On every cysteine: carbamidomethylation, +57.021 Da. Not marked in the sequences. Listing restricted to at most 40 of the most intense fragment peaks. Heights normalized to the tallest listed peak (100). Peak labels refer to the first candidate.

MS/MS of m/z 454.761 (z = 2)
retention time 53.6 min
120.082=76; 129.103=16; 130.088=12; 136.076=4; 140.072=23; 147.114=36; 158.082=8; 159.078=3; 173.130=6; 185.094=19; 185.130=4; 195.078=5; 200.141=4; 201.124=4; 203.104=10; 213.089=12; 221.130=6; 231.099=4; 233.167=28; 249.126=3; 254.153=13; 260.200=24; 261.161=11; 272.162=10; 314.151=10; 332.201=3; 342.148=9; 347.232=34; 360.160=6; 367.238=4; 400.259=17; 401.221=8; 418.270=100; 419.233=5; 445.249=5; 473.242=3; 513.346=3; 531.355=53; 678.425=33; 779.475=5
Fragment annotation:
- 147.114: y1 +K
- 260.200: y2 +L
- 347.232: y3 +S
- 418.270: y4 +A
- 531.355: y5 +I
- 678.425: y6 +F
- 779.475: y7 +T
- 231.099: b2 +ET
- 129.103: y1-18
- 130.088: y1-17
- 400.259: y4-18
- 201.124: y4-17(2+)
- 513.346: y5-18
- 213.089: b2-18
- 360.160: b3-18
- 473.242: b4-18
- 203.104: a2
- 159.078: internal AS
- 185.130: internal IA
- 221.130: internal TF-28
- 233.167: internal FI-28
- 249.126: internal TF
- 254.153: internal IAS-18
- 261.161: internal FI
- 272.162: internal IAS
- 332.201: internal FIA
- 419.233: internal FIAS
- 120.082: F immonium
Top candidate: ETFIASLK
Match probability: 0.99
Calculated monoisotopic mass: 907.5015 Da; Share of listed intensity explained: 84%; Bond coverage: 7 of 7; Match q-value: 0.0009; Precursor neutral mass: 907.507 Da

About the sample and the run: The digestion used trypsin. Fragment spectra were generated by HCD and measured on Orbitrap Fusion Lumos.